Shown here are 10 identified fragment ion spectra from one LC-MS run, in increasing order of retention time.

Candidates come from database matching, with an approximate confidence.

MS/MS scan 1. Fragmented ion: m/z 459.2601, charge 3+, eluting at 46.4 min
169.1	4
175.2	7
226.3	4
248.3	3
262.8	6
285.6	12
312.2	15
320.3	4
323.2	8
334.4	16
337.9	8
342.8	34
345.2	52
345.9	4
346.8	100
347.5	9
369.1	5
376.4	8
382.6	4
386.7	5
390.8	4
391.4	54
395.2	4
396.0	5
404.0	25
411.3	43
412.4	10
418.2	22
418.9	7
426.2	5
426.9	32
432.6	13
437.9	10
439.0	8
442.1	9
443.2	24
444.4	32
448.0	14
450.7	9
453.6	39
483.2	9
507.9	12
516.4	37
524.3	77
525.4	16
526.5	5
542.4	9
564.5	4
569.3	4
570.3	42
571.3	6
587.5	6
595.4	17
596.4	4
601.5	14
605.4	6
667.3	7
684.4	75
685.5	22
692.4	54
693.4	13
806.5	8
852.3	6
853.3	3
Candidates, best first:
1. (+229.16)-DPQNPALVHR	99%
Elemental formula: C57[13C]4H99N18[15N]O17
Calculated monoisotopic mass: 1374.7571 Da
Share of listed intensity explained: 74%
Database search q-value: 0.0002
Stretches of unproven order: none
Ion assignments:
175.2 y1+
312.2 y2+
411.3 y3+
524.3 y4+
262.8 y4++
595.4 y5+
692.4 y6+
346.8 y6++
806.5 y7+
404.0 y7++
516.4 y9++
345.2 b1+
442.1 b2+
570.3 b3+
684.4 b4+
342.8 b4++
391.4 b5++
852.3 b6+
426.9 b6++
483.2 b7++
601.5 b9++
667.3 b4-NH3+
453.6 precursor-H2O+++
412.4 y3+ M+1
525.4 y4+ M+1
571.3 b3+ M+1
596.4 y5+ M+1
685.5 b4+ M+1
693.4 y6+ M+1
853.3 b6+ M+1

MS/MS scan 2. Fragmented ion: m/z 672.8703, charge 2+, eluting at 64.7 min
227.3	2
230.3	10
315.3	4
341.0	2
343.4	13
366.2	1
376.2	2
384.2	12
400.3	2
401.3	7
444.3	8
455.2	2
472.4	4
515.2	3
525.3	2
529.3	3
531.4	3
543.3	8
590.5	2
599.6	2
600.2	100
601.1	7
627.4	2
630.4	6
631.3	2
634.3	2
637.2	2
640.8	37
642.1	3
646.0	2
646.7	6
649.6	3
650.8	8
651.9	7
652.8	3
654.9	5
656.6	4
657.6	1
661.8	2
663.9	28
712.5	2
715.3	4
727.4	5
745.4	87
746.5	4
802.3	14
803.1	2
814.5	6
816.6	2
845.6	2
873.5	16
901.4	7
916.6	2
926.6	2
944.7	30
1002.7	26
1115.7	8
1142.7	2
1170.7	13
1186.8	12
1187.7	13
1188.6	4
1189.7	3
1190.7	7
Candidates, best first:
1. (+229.16)-LTVSDGAAPER	99%
Elemental formula: C54[13C]4H98N15[15N]O20
Calculated monoisotopic mass: 1343.7248 Da
Share of listed intensity explained: 69%
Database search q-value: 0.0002
Stretches of unproven order: V3-S4, G6-A7, P9-E10
Ion assignments:
401.3 y3+
472.4 y4+
600.2 y6+
715.3 y7+
901.4 y9+
1002.7 y10+
343.4 b1+
444.3 b2+
630.4 b4+
745.4 b5+
873.5 b7+
944.7 b8+
1170.7 b10+
384.2 y3-NH3+
727.4 b5-H2O+
926.6 b8-H2O+
315.3 a1+
1142.7 a10+
543.3 y5+ or b3+
802.3 y8+ or b6+
663.9 precursor-H2O++
601.1 y6+ M+1
631.3 b4+ M+1
746.5 b5+ M+1

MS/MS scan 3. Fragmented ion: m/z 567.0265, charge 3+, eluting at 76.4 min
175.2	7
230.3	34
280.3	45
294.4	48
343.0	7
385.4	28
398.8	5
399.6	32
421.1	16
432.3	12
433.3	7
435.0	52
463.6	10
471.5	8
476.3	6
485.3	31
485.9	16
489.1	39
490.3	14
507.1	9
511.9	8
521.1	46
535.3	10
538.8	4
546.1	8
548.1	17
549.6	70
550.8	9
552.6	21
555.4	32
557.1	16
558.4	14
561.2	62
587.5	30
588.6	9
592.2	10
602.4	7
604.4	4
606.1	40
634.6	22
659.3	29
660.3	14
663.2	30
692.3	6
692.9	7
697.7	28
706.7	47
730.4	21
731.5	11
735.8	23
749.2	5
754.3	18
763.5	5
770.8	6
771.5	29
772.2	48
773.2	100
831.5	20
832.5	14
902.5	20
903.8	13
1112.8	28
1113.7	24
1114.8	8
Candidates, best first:
1. (+229.16)-K(+229.16)PIATAGLGGSLR	99%
Elemental formula: C70[13C]8H137N19[15N]2O20
Calculated monoisotopic mass: 1698.0558 Da
Share of listed intensity explained: 59%
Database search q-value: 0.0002
Stretches of unproven order: none
Ion assignments:
175.2 y1+
432.3 y4+
489.1 y5+
602.4 y6+
659.3 y7+
730.4 y8+
831.5 y9+
902.5 y10+
1112.8 y12+
557.1 y12++
587.5 b1+
294.4 b1++
343.0 b2++
399.6 b3++
435.0 b4++
485.3 b5++
521.1 b6++
549.6 b7++
606.1 b8++
634.6 b9++
663.2 b10++
706.7 b11++
511.9 b6-H2O++
697.7 b11-H2O++
561.2 precursor-H2O+++
490.3 y5+ M+1
588.6 b1+ M+1
660.3 y7+ M+1
731.5 y8+ M+1
832.5 y9+ M+1
1113.7 y12+ M+1

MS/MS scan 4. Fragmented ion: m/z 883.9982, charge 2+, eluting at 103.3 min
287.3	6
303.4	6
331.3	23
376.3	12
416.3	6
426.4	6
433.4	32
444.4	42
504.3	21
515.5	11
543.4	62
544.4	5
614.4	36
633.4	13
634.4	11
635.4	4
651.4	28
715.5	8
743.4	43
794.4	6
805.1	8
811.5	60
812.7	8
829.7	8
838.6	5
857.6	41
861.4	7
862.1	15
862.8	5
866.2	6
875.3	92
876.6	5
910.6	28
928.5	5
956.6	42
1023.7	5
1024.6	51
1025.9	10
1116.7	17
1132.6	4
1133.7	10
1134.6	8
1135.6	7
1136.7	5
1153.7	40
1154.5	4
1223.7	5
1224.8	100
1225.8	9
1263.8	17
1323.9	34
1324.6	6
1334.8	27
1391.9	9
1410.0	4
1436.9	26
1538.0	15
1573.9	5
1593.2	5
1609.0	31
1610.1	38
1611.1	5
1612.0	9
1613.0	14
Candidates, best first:
1. (+229.16)-TLVAENVC(+57.02)FAGK(+229.16)	99%
Elemental formula: C73[13C]8H133N17[15N]2O22S
Calculated monoisotopic mass: 1765.9802 Da
Share of listed intensity explained: 77%
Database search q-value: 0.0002
Stretches of unproven order: none
Ion assignments:
376.3 y1+
433.4 y2+
504.3 y3+
651.4 y4+
811.5 y5+
910.6 y6+
1024.6 y7+
1153.7 y8+
1224.8 y9+
1323.9 y10+
1436.9 y11+
331.3 b1+
444.4 b2+
543.4 b3+
614.4 b4+
743.4 b5+
857.6 b6+
956.6 b7+
1116.7 b8+
1263.8 b9+
1334.8 b10+
1391.9 b11+
633.4 y4-H2O+
426.4 b2-H2O+
303.4 a1+
515.5 a3+
715.5 a5+
829.7 a6+
875.3 precursor-H2O++
544.4 b3+ M+1
1154.5 y8+ M+1
1225.8 y9+ M+1

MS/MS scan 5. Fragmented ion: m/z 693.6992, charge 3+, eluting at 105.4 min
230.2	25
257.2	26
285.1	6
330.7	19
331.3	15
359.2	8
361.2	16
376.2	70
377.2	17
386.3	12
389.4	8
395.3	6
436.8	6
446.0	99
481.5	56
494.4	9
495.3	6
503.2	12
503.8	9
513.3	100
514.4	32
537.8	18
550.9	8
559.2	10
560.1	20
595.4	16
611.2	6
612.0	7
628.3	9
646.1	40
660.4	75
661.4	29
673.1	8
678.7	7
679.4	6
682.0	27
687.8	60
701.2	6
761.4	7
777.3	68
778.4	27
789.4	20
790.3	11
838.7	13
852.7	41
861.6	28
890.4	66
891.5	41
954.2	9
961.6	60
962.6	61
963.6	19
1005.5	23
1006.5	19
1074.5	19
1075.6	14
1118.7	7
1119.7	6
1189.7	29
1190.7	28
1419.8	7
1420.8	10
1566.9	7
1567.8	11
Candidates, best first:
1. (+229.16)-EAESMIALDTEFHK(+229.16)	99%
Elemental formula: C86[13C]8H149N19[15N]2O29S
Calculated monoisotopic mass: 2078.0760 Da
Share of listed intensity explained: 74%
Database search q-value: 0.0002
Stretches of unproven order: E1-E3, S4-M5, I6-A7, D9-T10
Ion assignments:
376.2 y1+
513.3 y2+
257.2 y2++
660.4 y3+
330.7 y3++
789.4 y4+
395.3 y4++
1005.5 y6+
503.2 y6++
1118.7 y7+
560.1 y7++
761.4 y11++
559.2 b3+
777.3 b5+
389.4 b5++
961.6 b7+
481.5 b7++
1074.5 b8+
537.8 b8++
646.1 b10++
1419.8 b11+
1566.9 b12+
852.7 b13++
628.3 b4-H2O+
701.2 b11-H2O++
446.0 y5++ or b6++
595.4 y8++ or b9++
890.4 y5+ or b6+
1189.7 y8+ or b9+
687.8 precursor-H2O+++
377.2 y1+ M+1
514.4 y2+ M+1
661.4 y3+ M+1
778.4 b5+ M+1
790.3 y4+ M+1
1006.5 y6+ M+1
1075.6 b8+ M+1

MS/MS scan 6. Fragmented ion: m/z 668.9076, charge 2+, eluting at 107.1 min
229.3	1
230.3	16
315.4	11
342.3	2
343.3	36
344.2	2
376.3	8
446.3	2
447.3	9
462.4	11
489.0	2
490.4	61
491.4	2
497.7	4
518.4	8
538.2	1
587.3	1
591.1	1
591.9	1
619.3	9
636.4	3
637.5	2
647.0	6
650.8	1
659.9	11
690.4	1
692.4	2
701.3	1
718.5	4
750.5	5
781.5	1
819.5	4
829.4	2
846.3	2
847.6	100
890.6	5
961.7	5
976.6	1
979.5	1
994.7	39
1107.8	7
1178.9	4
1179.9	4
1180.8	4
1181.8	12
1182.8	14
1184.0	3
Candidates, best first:
1. (+229.16)-LM(+15.99)PNLFK(+229.16)	95%
Elemental formula: C57[13C]8H107N11[15N]2O14S
Calculated monoisotopic mass: 1335.7990 Da
Share of listed intensity explained: 71%
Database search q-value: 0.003
Stretches of unproven order: L5-F6
Ion assignments:
376.3 y1+
636.4 y3+
750.5 y4+
847.6 y5+
994.7 y6+
497.7 y6++
343.3 b1+
490.4 b2+
961.7 b6+
619.3 y3-NH3+
315.4 a1+
462.4 a2+
659.9 precursor-H2O++
491.4 b2+ M+1

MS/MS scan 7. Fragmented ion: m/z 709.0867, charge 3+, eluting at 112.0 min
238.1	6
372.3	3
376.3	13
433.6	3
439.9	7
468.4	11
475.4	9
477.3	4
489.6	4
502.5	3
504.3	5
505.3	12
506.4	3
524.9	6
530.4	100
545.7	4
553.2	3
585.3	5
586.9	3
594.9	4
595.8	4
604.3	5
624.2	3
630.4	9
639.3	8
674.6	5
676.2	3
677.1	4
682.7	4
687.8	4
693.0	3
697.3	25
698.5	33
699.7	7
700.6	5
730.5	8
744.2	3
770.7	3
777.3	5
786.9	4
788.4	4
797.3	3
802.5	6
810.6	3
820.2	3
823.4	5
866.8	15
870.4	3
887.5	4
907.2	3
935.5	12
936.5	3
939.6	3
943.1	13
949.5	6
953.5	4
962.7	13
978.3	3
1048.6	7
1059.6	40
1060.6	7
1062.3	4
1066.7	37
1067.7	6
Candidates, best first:
1. (+229.16)-AQGVLPASLPPQLAAVAHR	99%
Elemental formula: C93[13C]4H162N27[15N]O25
Calculated monoisotopic mass: 2124.2370 Da
Share of listed intensity explained: 47%
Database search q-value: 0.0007
Stretches of unproven order: A1-V4, P6-A7, P11-R19
Ion assignments:
962.7 y9+
1059.6 y10+
530.4 y10++
586.9 y11++
630.4 y12++
585.3 b4+
698.5 b5+
1066.7 b9+
468.4 b3-H2O+
1060.6 y10+ M+1
1067.7 b9+ M+1

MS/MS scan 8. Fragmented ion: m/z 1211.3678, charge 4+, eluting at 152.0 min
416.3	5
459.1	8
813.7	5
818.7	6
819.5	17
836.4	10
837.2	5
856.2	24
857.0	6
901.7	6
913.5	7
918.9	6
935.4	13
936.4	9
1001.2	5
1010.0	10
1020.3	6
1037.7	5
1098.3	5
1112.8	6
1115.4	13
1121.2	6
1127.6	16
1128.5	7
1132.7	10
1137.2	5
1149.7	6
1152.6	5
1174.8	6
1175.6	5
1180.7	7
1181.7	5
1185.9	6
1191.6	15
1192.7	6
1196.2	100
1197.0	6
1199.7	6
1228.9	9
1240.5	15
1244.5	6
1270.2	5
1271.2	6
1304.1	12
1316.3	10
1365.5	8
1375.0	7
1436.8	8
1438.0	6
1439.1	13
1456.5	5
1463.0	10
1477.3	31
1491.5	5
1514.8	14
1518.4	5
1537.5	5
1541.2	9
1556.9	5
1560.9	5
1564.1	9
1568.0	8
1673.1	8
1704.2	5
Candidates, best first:
1. (+229.16)-NDYTLVTIGDDGFLTLM(+15.99)SADNETREDLK(+229.16)LPEGELADQIR	90%
Elemental formula: C203[13C]8H339N51[15N]2O74S
Calculated monoisotopic mass: 4841.4323 Da
Share of listed intensity explained: 22%
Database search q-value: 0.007
Stretches of unproven order: N1-D2, Y3-L5, T7-I8, G9-A19, D20-E22, T23-E25, L27-K28, P30-D36, Q37-R39
Ion assignments:
416.3 y3+
1127.6 y10+
1240.5 y11+
856.2 y13++
913.5 y14++
459.1 b2+
836.4 b5+
935.4 b6+
1149.7 b8+
1137.2 b19++
1316.3 b22++
837.2 b5+ M+1
936.4 b6+ M+1
1128.5 y10+ M+1

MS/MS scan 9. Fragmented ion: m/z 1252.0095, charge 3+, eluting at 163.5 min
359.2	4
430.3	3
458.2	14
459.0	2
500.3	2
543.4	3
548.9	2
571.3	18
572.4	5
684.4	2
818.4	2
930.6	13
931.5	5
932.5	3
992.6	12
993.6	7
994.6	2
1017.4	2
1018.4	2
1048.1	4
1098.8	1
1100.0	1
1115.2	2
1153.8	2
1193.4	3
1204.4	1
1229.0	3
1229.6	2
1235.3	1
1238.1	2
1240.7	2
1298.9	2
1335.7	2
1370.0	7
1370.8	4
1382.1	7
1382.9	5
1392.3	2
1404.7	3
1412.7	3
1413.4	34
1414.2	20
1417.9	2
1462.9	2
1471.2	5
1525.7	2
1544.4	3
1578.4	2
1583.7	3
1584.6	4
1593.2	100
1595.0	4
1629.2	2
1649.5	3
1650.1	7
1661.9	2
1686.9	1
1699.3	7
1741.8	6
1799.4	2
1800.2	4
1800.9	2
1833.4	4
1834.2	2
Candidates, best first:
1. (+229.16)-EVIPFDSPLAAGVTVVIRPNSPTGDFMTLPEVR	90%
Elemental formula: C167[13C]4H274N41[15N]O50S
Calculated monoisotopic mass: 3753.0014 Da
Share of listed intensity explained: 25%
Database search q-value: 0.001
Stretches of unproven order: P4-D6, S7-A11, G12-R18, P19-D25, F26-L29, P30-R33
Ion assignments:
500.3 y4+
992.6 y8+
1193.4 y22++
1412.7 y27++
359.2 b1+
458.2 b2+
571.3 b3+
930.6 b6+
1048.1 b18++
430.3 a2+
543.4 a3+
572.4 b3+ M+1
931.5 b6+ M+1
993.6 y8+ M+1

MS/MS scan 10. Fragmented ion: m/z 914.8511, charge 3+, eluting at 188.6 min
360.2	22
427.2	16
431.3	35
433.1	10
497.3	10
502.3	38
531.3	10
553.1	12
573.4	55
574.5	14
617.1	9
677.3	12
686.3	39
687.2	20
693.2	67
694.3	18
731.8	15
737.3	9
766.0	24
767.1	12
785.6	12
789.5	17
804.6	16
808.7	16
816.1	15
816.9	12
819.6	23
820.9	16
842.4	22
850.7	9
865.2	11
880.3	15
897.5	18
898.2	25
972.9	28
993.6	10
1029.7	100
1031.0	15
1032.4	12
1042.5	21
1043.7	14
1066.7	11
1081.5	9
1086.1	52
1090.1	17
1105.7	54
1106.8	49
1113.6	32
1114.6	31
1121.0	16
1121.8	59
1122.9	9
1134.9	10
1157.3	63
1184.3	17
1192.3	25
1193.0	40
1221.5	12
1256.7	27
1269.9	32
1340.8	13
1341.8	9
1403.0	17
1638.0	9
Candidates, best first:
1. (+229.16)-STLTVGFGLPTVAGVADQILAAAGAGR	90%
Elemental formula: C119[13C]4H205N32[15N]O37
Calculated monoisotopic mass: 2741.5279 Da
Share of listed intensity explained: 37%
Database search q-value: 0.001
Stretches of unproven order: S1-L3, T4-L9, P10-V12, D17-I19, G24-R27
Ion assignments:
360.2 y4+
431.3 y5+
502.3 y6+
573.4 y7+
686.3 y8+
1042.5 y11+
1113.6 y12+
1269.9 y14+
1340.8 y15+
1638.0 y18+
819.6 y18++
531.3 b3+
1105.7 b9+
737.3 b13++
766.0 b14++
1086.1 b20++
1121.0 b21++
1192.3 b23++
574.5 y7+ M+1
687.2 y8+ M+1
1341.8 y15+ M+1

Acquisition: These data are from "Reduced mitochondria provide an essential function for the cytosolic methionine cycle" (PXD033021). The sample analysed here came from Paratrimastix pyriformis. Sample details: material: cells; tmt channels: differential centrifugation subcellular fractions (LOPIT). The protease used was trypsin. Fragmentation by CID; spectra measured on Orbitrap Fusion. Fragments were measured at unit resolution, so match them within 0.5 m/z.